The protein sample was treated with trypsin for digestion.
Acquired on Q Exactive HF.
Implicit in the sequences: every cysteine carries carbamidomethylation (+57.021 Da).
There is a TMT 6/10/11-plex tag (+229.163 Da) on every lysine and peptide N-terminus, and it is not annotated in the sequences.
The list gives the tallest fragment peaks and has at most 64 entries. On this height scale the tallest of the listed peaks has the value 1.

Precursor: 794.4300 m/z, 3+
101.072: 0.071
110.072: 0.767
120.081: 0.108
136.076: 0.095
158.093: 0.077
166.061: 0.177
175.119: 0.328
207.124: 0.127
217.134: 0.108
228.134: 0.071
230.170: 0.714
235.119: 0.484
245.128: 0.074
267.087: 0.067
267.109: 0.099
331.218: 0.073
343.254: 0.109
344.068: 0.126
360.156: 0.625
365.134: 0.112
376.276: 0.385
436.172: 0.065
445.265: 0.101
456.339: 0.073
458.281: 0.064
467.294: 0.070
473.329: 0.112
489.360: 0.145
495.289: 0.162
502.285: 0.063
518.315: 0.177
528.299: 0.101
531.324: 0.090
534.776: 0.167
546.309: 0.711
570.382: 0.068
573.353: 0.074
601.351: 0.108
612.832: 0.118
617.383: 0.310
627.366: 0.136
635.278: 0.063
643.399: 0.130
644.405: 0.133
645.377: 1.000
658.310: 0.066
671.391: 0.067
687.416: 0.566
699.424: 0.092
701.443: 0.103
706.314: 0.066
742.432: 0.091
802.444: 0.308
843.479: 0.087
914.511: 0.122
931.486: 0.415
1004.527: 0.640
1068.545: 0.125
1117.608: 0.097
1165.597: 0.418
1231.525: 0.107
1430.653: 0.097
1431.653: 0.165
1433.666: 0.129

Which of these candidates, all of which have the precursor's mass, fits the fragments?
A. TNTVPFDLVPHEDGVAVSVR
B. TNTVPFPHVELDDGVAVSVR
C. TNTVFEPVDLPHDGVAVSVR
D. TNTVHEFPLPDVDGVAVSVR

A fits best.

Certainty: high
Assigned peaks: imm. H = 110.072; imm. F = 120.081; y1-17 = 158.093; y1 = 175.119; int PH-28 = 207.124; int PF-28 = 217.134; int GVA = 228.134; tag ion = 230.170; int PH = 235.119; int PF = 245.128; int HE = 267.109; b1 = 331.218; int PFD = 360.156; b2 = 445.265; a3 = 518.315; b3-18 = 528.299; y5 = 531.324; y10^2 = 534.776; b3 = 546.309; a4 = 617.383; b4-18 = 627.366; int PHEDGV = 635.278; b4 = 645.377; y7 = 687.416; b5 = 742.432; y8 = 802.444; y9 = 931.486; b7 = 1004.527; y10 = 1068.545; b8 = 1117.608; y11 = 1165.597